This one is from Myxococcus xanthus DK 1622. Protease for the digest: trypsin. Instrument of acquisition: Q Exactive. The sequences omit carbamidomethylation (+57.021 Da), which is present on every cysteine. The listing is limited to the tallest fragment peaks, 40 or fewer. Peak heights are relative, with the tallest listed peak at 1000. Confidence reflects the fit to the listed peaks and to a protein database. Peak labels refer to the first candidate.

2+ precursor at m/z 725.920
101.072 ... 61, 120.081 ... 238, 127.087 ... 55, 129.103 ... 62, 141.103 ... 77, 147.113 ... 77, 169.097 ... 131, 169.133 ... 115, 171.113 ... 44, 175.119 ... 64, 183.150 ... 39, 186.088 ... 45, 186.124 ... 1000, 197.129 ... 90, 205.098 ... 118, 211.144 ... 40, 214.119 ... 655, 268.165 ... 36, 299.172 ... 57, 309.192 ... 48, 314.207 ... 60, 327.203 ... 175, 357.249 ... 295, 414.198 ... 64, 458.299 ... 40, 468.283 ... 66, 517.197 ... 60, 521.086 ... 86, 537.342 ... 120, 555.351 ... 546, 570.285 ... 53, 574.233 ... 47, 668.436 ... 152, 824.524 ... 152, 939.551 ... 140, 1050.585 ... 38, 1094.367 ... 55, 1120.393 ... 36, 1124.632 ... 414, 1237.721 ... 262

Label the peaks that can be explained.
147.113 = y1, 357.249 = y3, 458.299 = y4, 555.351 = y5, 668.436 = y6, 824.524 = y8, 939.551 = y9, 1124.632 = y11, 1237.721 = y12, 214.119 = b2, 327.203 = b3, 129.103 = y1-H2O, 537.342 = y5-H2O, 1050.585 = y10-NH3, 309.192 = b3-H2O, 186.124 = a2, 171.113 = int(LG), 183.150 = int(IP-CO), 186.088 = int(GQ), 211.144 = int(IP), 299.172 = int(LGQ), 414.198 = int(LGQD), 101.072 = imm(Q)

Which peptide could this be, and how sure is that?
{"NVLGQDGVIPTPIK": "high"}

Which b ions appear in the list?
b2 and b3.

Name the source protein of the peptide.
Pyruvate kinase (BHS09_17295, A0AAE6G0M3), residues 96 to 109; the same sequence is also encoded elsewhere (other genes: 1).